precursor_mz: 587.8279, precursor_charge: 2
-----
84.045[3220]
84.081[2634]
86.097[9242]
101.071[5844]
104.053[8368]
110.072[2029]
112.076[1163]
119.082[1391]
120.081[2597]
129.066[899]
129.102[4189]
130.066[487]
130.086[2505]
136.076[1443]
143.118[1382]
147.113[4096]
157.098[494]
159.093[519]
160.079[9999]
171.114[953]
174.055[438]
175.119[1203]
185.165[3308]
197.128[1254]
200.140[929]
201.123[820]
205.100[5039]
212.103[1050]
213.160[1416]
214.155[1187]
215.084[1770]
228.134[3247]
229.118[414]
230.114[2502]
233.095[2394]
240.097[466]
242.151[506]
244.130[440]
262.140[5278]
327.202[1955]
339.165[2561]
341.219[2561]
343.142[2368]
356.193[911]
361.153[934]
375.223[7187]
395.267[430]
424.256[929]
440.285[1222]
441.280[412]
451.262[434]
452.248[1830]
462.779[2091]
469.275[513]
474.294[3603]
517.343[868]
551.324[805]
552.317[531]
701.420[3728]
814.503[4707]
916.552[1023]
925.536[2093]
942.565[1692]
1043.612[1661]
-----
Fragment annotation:
imm Q-NH3: 84.045
imm K-NH3: 84.081
imm L/I: 86.097
imm Q: 101.071
imm M: 104.053
y1-H2O: 129.102
y1-NH3: 130.086
y1: 147.113
int LV-CO: 185.165
int LN-CO: 200.140
int LD-CO: 201.123
a2: 205.100
int TQ-H2O: 212.103
int LV: 213.160
int QL-CO: 214.155
b2-H2O: 215.084
int LN: 228.134
int LD: 229.118
int TQ: 230.114
b2: 233.095
int QL: 242.151
y2-H2O: 244.130
y2: 262.140
int NLV: 327.202
int LNL: 341.219
b3-H2O: 343.142
int QLN: 356.193
b3: 361.153
y3: 375.223
int LNLV: 440.285
y8-H2O(2+): 462.779
int QLNL: 469.275
y4: 474.294
y6: 701.420
y7: 814.503
y8-NH3: 925.536
y8: 942.565
y9: 1043.612
First choice: MTQLNLVLDK, probability 0.99
Molecular formula: C51H91N13O16S
Monoisotopic mass: 1173.6427 Da
Matched intensity: 75%
Protein match: Vitellogenin domain-containing protein (DPMN_085284, A0A9D3YGL5)
Protein positions: 1195-1204
Observed mass: 1173.641 Da
Order not shown by the fragments: N5-L6

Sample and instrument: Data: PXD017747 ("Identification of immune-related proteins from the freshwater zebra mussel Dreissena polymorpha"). Sample: Dreissena polymorpha. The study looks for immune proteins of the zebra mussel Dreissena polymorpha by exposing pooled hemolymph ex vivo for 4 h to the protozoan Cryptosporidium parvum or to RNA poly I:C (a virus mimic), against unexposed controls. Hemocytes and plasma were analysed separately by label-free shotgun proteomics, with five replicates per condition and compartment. Proteolysis was carried out with trypsin. Instrument | Q Exactive HF.